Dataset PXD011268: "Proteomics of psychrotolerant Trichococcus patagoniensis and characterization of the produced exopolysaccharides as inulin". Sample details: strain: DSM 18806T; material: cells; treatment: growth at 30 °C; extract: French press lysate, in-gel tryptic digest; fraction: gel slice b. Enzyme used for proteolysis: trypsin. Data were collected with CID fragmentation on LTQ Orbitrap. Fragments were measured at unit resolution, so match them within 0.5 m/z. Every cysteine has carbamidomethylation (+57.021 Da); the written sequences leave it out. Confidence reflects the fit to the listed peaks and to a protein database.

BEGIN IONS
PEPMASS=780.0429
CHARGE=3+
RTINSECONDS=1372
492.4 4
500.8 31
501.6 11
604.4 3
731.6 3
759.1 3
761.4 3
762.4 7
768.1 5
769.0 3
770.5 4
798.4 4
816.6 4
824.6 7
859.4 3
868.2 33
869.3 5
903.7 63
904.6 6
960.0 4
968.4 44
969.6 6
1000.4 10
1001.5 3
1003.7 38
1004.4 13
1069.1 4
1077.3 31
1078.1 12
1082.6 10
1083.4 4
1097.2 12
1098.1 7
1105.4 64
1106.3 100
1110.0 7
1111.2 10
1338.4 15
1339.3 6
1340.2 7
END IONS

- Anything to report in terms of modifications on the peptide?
  No, none.

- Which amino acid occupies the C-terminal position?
  Arginine, written R.

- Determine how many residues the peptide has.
  Peptide length = 21 residues.

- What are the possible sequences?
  {"KGFAEASNYAAIDNAPEERER": "near certain"}

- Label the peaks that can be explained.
  1105.4 is y20++, 903.7 is y16++, 968.4 is b9 or y17++, 1003.7 is y18++, 868.2 is y15++, 1077.3 is y19++, 500.8 is y8++, 1338.4 is b13, 1082.6 is b20++, 1000.4 is y8, 762.4 is b15++, 824.6 is y14++, 1339.3 is b13 iso1, 1001.5 is y8 iso1, 604.4 is b6

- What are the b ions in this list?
  b6, b13, b15 and b20.

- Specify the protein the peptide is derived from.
  Elongation factor Tu (tuf, A0A2T5IP87), residues 39 to 59.

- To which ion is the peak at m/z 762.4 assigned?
  m/z 762.4 is b15++: the first 15 residues (KGFAEASNYAAIDNA), charge 2+.